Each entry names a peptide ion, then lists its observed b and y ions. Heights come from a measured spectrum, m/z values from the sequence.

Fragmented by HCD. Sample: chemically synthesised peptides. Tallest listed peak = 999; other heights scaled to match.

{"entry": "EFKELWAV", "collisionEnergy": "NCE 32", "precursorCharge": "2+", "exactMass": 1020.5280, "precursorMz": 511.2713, "ions": [[118.086, 999, "y(1)"], [189.123, 839, "y(2)"], [277.118, 20, "b(2)"], [375.203, 40, "y(3)"], [405.213, 60, "b(3)"], [534.256, 90, "b(4)"], [617.329, 30, "y(5)"], [647.340, 150, "b(5)"], [745.424, 130, "y(6)"], [833.419, 130, "b(6)"], [904.456, 120, "b(7)"]]}

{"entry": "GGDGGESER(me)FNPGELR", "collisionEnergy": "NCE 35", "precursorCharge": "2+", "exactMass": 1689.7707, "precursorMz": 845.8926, "ions": [[115.050, 20, "b(2)"], [175.119, 160, "y(1)"], [230.077, 20, "b(3)"], [288.203, 250, "y(2)"], [344.120, 10, "b(5)"], [473.163, 10, "b(6)"], [501.778, 140, "y(8)++"], [566.299, 20, "y(9)++"], [571.320, 160, "y(5)"], [609.815, 170, "y(10)++"], [685.363, 60, "y(6)"], [731.358, 999, "y(13)++"], [788.871, 30, "y(14)++"], [832.431, 110, "y(7)"], [859.354, 10, "b(9)"], [1120.465, 70, "b(11)"], [1403.582, 100, "b(14)"]]}

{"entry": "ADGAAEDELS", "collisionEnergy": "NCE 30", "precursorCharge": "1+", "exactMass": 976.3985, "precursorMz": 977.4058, "ions": [[244.093, 659, "b(3)"], [315.130, 999, "b(4)"], [386.167, 330, "b(5)"], [515.210, 230, "b(6)"], [630.237, 450, "b(7)"], [759.279, 579, "b(8)"]]}

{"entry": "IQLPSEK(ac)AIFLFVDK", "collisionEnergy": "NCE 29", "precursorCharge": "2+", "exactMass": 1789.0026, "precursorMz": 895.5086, "ions": [[147.113, 50, "y(1)"], [242.150, 999, "b(2)"], [262.140, 90, "y(2)"], [355.234, 170, "b(3)"], [361.208, 50, "y(3)"], [508.277, 90, "y(4)"], [621.361, 50, "y(5)"], [668.361, 90, "b(6)"], [718.395, 400, "y(12)++"], [768.429, 120, "y(6)"], [774.937, 140, "y(13)++"], [881.513, 50, "y(7)"], [952.550, 90, "y(8)"], [1122.656, 60, "y(9)"], [1251.698, 30, "y(10)"], [1282.741, 40, "b(11)"], [1338.730, 60, "y(11)"], [1435.783, 380, "y(12)"], [1548.867, 70, "y(13)"]]}

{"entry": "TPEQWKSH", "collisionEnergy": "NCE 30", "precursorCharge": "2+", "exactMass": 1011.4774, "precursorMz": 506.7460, "ions": [[156.077, 300, "y(1)"], [199.108, 180, "b(2)"], [243.109, 180, "y(2)"], [328.150, 80, "b(3)"], [343.174, 40, "y(5)++"], [371.204, 90, "y(3)"], [407.696, 40, "y(6)++"], [456.222, 999, "y(7)++"], [557.283, 170, "y(4)"], [642.288, 60, "b(5)"], [685.342, 150, "y(5)"], [770.383, 60, "b(6)"], [814.384, 210, "y(6)"], [857.415, 60, "b(7)"], [911.437, 70, "y(7)"]]}

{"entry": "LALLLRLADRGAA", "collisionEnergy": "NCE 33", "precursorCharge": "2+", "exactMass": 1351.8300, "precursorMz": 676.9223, "ions": [[161.092, 40, "y(2)"], [185.128, 360, "b(2)"], [218.114, 30, "y(3)"], [298.213, 490, "b(3)"], [374.215, 999, "y(4)"], [411.297, 180, "b(4)"], [415.236, 30, "y(8)++"], [471.778, 40, "y(9)++"], [489.242, 90, "y(5)"], [524.381, 30, "b(5)"], [528.320, 50, "y(10)++"], [560.279, 150, "y(6)"], [568.369, 500, "b(10)++"], [584.862, 70, "y(11)++"], [596.880, 100, "b(11)++"], [620.380, 50, "y(12)++"], [632.398, 190, "b(12)++"], [673.363, 300, "y(7)"], [680.482, 130, "b(6)"], [793.566, 20, "b(7)"], [864.603, 80, "b(8)"], [979.630, 699, "b(9)"]]}

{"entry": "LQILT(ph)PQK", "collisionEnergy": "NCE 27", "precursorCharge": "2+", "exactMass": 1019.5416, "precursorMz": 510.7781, "ions": [[147.113, 450, "y(1)"], [242.150, 849, "b(2)"], [275.171, 80, "y(2)"], [355.234, 140, "b(3)"], [372.224, 250, "y(3)"], [390.207, 60, "y(6)++"], [454.236, 60, "y(7)++"], [553.238, 110, "y(4)"], [666.322, 300, "y(5)"], [779.406, 999, "y(6)"], [874.443, 30, "b(7)"], [907.465, 40, "y(7)"]]}

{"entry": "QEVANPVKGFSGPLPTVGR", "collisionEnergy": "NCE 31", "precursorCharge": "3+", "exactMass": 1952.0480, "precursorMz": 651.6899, "ions": [[175.119, 60, "y(1)"], [232.140, 40, "y(2)"], [258.108, 190, "b(2)"], [265.158, 140, "y(5)++"], [331.209, 20, "y(3)"], [357.177, 80, "b(3)"], [370.227, 40, "y(7)++"], [428.214, 20, "b(4)"], [432.257, 70, "y(4)"], [442.253, 10, "y(9)++"], [529.309, 999, "y(5)"], [542.257, 60, "b(5)"], [608.346, 250, "y(12)++"], [639.310, 20, "b(6)"], [656.338, 30, "b(13)++"], [657.880, 40, "y(13)++"], [706.406, 420, "y(14)++"], [738.378, 30, "b(7)"], [739.446, 280, "y(7)"], [763.428, 140, "y(15)++"], [796.468, 270, "y(8)"], [798.946, 190, "y(16)++"], [848.481, 260, "y(17)++"], [866.473, 10, "b(8)"], [883.500, 350, "y(9)"], [913.002, 40, "y(18)++"], [1030.568, 80, "y(10)"], [1070.563, 20, "b(10)"], [1087.589, 400, "y(11)"], [1215.684, 140, "y(12)"], [1314.753, 20, "y(13)"]]}

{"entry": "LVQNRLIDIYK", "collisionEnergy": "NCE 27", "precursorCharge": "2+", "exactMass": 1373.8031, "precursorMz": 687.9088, "ions": [[147.113, 340, "y(1)"], [213.160, 70, "b(2)"], [310.176, 579, "y(2)"], [341.218, 20, "b(3)"], [423.260, 490, "y(3)"], [476.782, 240, "b(8)++"], [533.324, 70, "b(9)++"], [538.287, 160, "y(4)"], [581.833, 130, "y(9)++"], [611.362, 40, "b(5)"], [614.856, 10, "b(10)++"], [631.367, 60, "y(10)++"], [651.371, 30, "y(5)"], [724.446, 40, "b(6)"], [764.455, 20, "y(6)"], [837.531, 180, "b(7)"], [952.557, 999, "b(8)"], [1034.599, 40, "y(8)"], [1065.641, 609, "b(9)"], [1162.658, 70, "y(9)"], [1228.705, 400, "b(10)"]]}

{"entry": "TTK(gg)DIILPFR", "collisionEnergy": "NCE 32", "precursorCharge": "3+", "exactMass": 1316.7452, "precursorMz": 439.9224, "ions": [[175.119, 210, "y(1)"], [203.103, 30, "b(2)"], [210.124, 120, "y(3)++"], [266.666, 20, "y(4)++"], [322.187, 90, "y(2)"], [419.240, 999, "y(3)"], [445.241, 30, "b(3)"], [532.324, 390, "y(4)"], [560.267, 80, "b(4)"], [645.408, 100, "y(5)"], [673.352, 200, "b(5)"], [786.436, 130, "b(6)"], [873.519, 20, "y(7)"]]}

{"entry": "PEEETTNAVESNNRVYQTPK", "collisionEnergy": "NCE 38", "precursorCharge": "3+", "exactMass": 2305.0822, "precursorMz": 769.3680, "ions": [[147.113, 240, "y(1)"], [227.103, 779, "b(2)"], [244.166, 999, "y(2)"], [345.213, 180, "y(3)"], [356.145, 360, "b(3)"], [473.272, 20, "y(4)"], [485.188, 150, "b(4)"], [586.235, 50, "b(5)"], [603.815, 20, "y(10)++"], [636.335, 70, "y(5)"], [668.336, 70, "y(11)++"], [717.870, 60, "y(12)++"], [735.404, 30, "y(6)"], [753.389, 70, "y(13)++"], [801.326, 20, "b(7)"], [810.410, 70, "y(14)++"], [860.934, 60, "y(15)++"], [872.363, 60, "b(8)"], [911.458, 70, "y(16)++"], [975.979, 50, "y(17)++"], [1005.548, 20, "y(8)"], [1031.969, 20, "b(18)++"], [1040.501, 50, "y(18)++"], [1105.022, 40, "y(19)++"], [1119.591, 40, "y(9)"], [1206.623, 150, "y(10)"], [1335.665, 210, "y(11)"], [1434.734, 100, "y(12)"]]}

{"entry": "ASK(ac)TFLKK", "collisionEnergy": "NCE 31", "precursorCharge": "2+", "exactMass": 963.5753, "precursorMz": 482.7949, "ions": [[147.113, 470, "y(1)"], [159.076, 220, "b(2)"], [275.208, 410, "y(2)"], [329.182, 80, "b(3)"], [388.292, 180, "y(3)"], [403.760, 420, "y(6)++"], [430.230, 80, "b(4)"], [447.276, 999, "y(7)++"], [535.360, 310, "y(4)"], [577.298, 40, "b(5)"], [636.408, 869, "y(5)"], [806.513, 509, "y(6)"], [893.545, 250, "y(7)"]]}